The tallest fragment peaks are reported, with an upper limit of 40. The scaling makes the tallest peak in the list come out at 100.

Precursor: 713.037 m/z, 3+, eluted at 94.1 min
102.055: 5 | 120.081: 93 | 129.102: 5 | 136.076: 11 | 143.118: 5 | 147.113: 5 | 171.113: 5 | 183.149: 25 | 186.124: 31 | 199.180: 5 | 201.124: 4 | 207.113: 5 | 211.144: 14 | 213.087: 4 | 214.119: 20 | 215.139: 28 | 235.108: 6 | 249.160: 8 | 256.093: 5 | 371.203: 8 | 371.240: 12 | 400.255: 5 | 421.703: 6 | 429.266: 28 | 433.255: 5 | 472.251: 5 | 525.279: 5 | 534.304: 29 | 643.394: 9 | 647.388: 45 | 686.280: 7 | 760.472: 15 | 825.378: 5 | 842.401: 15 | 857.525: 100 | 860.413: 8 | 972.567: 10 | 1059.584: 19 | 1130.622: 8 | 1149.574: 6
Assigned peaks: y2 (215.14); y3 (371.24); y3^2 (186.12); y4 (534.30); y5 (647.39); y6 (760.47); y7 (857.53); y7^2 (429.27); y9 (1059.58); y10 (1130.62); b3 (371.20); b4 (472.25); b8 (860.41); b5-18 (525.28); b8-18 (842.40); b8-18^2 (421.70); int. PI-28 (183.15); int. SF-28 (207.11); int. PI (211.14); int. DP (213.09); int. SF (235.11); int. LYR (433.26); int. PILYR (643.39); Imm-E (102.06); Imm-F (120.08); Imm-Y (136.08)
Candidates, best first:
1) N[Deamidated]VRTATESFASDPILYRPV | 90%
2) NVR[Deamidated]TATESFASDPILYRPV | 5%
Mods: deamidation on N1
Molecular formula: C95H149N25O31
Calculated mass: 2136.0851 Da
Share of listed intensity explained: 85%
From protein: Pyruvate kinase PKM (PKM, P14618)
Organism: Homo sapiens
Precursor neutral mass: 2136.089 Da

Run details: The material is from Homo sapiens. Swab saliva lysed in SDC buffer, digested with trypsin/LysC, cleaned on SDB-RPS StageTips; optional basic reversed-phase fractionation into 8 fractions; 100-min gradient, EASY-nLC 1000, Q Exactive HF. Experimental condition: material: saliva; clinical group: healthy; fraction: 8. Fragmentation was done with HCD.